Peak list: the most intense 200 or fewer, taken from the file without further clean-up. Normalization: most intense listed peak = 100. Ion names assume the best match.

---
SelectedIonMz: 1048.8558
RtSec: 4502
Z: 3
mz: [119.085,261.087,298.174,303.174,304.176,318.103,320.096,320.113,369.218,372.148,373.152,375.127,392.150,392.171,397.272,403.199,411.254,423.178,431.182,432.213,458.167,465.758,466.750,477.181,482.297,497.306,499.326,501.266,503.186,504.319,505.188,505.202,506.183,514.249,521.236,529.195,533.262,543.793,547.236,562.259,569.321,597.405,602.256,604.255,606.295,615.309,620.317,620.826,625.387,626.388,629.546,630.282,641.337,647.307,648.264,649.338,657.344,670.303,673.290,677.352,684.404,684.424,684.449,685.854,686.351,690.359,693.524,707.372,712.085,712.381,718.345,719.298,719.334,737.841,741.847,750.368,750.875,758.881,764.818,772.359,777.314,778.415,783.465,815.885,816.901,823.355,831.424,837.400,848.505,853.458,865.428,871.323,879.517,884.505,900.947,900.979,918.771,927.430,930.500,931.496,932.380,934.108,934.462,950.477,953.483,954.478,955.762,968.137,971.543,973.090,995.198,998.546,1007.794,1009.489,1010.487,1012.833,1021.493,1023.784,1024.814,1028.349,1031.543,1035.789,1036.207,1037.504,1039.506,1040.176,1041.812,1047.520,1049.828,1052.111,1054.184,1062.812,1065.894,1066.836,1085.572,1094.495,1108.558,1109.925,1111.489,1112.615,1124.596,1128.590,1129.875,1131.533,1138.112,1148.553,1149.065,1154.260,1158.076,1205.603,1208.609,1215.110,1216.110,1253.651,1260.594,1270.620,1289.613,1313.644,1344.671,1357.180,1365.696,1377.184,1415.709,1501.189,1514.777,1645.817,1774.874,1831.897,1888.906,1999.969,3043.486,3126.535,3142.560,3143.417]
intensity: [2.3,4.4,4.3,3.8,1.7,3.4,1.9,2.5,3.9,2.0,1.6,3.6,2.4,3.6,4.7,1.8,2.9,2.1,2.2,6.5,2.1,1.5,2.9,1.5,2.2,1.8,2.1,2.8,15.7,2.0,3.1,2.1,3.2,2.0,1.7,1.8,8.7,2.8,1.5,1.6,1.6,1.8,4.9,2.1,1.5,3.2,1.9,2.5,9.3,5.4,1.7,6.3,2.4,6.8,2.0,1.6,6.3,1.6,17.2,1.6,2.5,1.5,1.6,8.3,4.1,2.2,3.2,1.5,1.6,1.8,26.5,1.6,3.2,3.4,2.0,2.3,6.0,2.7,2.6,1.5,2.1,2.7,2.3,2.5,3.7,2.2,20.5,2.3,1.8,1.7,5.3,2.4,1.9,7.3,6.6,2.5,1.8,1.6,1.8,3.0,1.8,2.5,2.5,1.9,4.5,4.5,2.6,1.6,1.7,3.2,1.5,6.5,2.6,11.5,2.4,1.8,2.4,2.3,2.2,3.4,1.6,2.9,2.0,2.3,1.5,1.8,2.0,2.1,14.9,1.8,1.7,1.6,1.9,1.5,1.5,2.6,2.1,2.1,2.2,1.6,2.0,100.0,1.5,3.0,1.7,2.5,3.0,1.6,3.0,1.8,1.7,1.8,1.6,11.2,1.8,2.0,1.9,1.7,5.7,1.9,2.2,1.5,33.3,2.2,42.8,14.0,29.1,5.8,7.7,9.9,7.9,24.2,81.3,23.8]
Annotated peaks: 303.174 [y3+] | 432.213 [y4+] | 533.262 [y5+] | 647.307 [y6+] | 718.345 [y7+] | 831.424 [y8+] | 930.500 [y9+] | 465.758 [y9++] | 1031.543 [y10+] | 1128.590 [y11+] | 657.344 [y13++] | 685.854 [y14++] | 750.368 [y15++] | 815.885 [y16++] | 865.428 [y17++] | 900.947 [y18++] | 950.477 [y19++] | 1260.594 [y25++] | 397.272 [b4+] | 625.387 [b6+] | 783.465 [b8+] | 884.505 [b9+] | 998.546 [b10+] | 1085.572 [b11+] | 1344.671 [b13+] | 1415.709 [b14+] | 1514.777 [b15+] | 1645.817 [b16+] | 1774.874 [b17+] | 1831.897 [b18+] | 1888.906 [b19+] | 630.282 [y6-NH3+] | 620.317 [y12-NH3++] | 741.847 [y15-NH3++] | 1021.493 [y20-H2O++] | 1999.969 [b20-NH3+] | 261.087 [internal ME] | 298.174 [internal PTV] | 372.148 [internal EGGQ] | 482.297 [internal PTVIA] | 304.176 [y3+ 13C] | 626.388 [b6+ 13C] | 686.351 [y14++ 13C]
Shortlist: {"IIGIDLGTTNSC(+57.02)VAVMEGGQPTVIANTEGAR": "99%"}
Monoisotopic mass: 3143.5591 Da | Precursor error: -4.3 ppm | Matched intensity: 47% | Bond coverage: 23 of 30 | Observed mass: 3143.546 Da | Residues whose order the peaks leave open: I1-I4, D5-L6, G7-T8, G29-R31

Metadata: The digest was prepared with trypsin.